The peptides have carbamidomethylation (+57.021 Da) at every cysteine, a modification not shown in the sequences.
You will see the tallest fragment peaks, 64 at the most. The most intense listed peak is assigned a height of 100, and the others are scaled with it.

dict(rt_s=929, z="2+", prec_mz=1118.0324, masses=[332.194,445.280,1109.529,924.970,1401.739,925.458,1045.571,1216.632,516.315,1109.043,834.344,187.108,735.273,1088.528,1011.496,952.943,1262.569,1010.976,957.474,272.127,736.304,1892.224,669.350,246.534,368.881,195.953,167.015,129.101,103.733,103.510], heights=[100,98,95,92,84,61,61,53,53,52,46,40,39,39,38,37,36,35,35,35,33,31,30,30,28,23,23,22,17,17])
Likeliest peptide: DVGDTCSVGKKDEEQAALGQK - firm
Modifications: only the fixed ones
Error: +0.8 ppm
Cleavages seen: 11 of 20
Precursor neutral mass: 2234.050 Da
Assigned peaks: 129.101 (y1-H2O); 187.108 (a2); 272.127 (b3); 332.194 (y3); 445.280 (y4); 516.315 (y5); 735.273 (b7); 834.344 (b8); 924.970 (y17^2+); 1010.976 (y19^2+); 1088.528 (y10); 1109.043 (parent-H2O^2+); 1109.529 (parent-NH3^2+); 1216.632 (y11); 1262.569 (b12); 1401.739 (y13)

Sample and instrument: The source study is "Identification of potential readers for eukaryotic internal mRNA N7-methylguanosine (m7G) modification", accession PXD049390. Sampled organism(s): Homo sapiens. Recorded for this sample: strain: HepG2; material: cell lysate; extract: biotinylated RNA probe streptavidin pull-down; fraction: gel band 05. Proteins were digested with trypsin. Instrument = Orbitrap Fusion Lumos.